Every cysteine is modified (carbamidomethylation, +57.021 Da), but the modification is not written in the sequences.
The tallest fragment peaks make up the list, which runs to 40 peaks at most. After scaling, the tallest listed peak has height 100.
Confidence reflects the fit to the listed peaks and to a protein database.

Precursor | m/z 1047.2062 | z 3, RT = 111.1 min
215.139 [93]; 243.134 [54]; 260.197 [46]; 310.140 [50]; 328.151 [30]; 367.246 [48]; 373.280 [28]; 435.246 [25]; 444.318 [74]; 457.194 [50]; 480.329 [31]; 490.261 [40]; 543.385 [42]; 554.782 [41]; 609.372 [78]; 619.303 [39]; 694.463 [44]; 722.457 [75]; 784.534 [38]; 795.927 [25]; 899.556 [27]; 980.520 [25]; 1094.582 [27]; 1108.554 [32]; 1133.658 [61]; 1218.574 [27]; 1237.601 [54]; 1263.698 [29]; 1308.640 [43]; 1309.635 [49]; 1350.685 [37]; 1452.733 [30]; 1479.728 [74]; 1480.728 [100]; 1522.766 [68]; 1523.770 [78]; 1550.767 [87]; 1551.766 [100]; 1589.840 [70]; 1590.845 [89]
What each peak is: none made
Possible sequences: no peptide assigned

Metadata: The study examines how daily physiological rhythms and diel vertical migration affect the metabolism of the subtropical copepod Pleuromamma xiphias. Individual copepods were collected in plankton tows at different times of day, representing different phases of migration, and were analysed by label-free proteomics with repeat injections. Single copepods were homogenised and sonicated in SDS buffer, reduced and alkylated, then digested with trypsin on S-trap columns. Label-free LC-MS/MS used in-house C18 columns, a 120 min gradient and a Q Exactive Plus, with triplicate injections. The sample: organism: Pleuromamma xiphias; material: whole body (single copepod); setting: open ocean, subtropical Atlantic, plankton tow. The proteins were cleaved with trypsin. Fragmentation was carried out by HCD.